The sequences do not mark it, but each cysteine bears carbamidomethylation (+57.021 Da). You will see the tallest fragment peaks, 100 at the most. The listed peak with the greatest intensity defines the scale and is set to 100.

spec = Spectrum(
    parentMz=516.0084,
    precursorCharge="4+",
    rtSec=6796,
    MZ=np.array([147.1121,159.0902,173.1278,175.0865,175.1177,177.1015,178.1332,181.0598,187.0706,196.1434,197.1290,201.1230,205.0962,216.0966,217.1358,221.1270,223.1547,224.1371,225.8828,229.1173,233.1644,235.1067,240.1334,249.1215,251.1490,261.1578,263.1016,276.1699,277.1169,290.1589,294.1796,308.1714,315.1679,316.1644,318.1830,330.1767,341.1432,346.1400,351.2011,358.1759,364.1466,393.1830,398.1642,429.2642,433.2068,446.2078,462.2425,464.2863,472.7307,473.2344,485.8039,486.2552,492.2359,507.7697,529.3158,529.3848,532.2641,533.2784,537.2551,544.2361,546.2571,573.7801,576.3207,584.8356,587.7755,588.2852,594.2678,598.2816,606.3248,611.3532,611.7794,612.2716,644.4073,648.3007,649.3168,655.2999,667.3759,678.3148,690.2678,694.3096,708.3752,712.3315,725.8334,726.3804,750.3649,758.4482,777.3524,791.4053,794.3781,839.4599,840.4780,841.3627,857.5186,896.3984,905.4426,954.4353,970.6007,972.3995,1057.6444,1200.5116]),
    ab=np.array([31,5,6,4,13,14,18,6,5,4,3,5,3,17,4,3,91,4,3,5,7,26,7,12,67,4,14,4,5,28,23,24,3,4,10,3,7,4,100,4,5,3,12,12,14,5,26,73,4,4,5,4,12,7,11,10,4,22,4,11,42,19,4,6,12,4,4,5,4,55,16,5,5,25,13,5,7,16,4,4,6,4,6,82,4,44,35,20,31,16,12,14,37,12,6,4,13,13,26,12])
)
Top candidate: HIGPGADEKGEMLDFLGFK (99%)
Modifications: none
Formula: C93H141N23O28S
Calculated monoisotopic mass: 2060.0037 Da
Mass error: +0.4 ppm
Bond coverage: 15 of 18
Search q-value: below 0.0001
Measured neutral mass: 2060.004 Da
Stretches of unproven order: H1-I2, P4-G5, G10-E11
Peaks accounted for: 351.2011: y3+ | 223.1547: a2+ | 726.3804: y6+ | 464.2863: y4+ | 251.1490: b2+ | 611.3532: y5+ | 546.2571: b11++ | 777.3524: b8+ | 147.1121: y1+ | 290.1589: b3-H2O+ | 235.1067: int(DF-CO) | 462.2425: b5+ | 648.3007: b7+ | 308.1714: b3+ | 294.1796: y2+ | 533.2784: b6+ | 839.4599: y7+ | 611.7794: b12++ | 433.2068: int(DFLG) | 263.1016: int(DF) | 177.1015: int(GF-CO) | 233.1644: int(FL-CO) | 341.1432: int(PGAD) | 725.8334: b14++ | 708.3752: y6-H2O+ | 905.4426: b9+ | 446.2078: int(KGEM) | 229.1173: int(LD) | 598.2816: int(PGADEK) | 201.1230: int(LD-CO) | 187.0706: int(AD) | 473.2344: b10-H2O++ 13C | 472.7307: b10-H2O++ | 261.1578: int(FL) | 276.1699: y2-H2O+ | 537.2551: b11-H2O++ | 205.0962: int(GF)
Probable second peptide in the scan: SQFESIVNDLIKR, 3+, precursor 516.95. Ions: 175.1177: y1+ | 216.0966: b2+ | 644.4073: y5+ | 758.4482: y6+ | 857.5186: y7+ | 970.6007: y8+

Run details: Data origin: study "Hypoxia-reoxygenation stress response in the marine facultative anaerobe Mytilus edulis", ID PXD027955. The sample was prepared from Mytilus edulis. Recorded for this sample: material: digestive gland mitochondria; extract: phosphoprotein enrichment; treatment: hypoxia-reoxygenation (10 min anoxia, 15 min reoxygenation). Digestion of the proteins employed trypsin. Recorded on Q Exactive.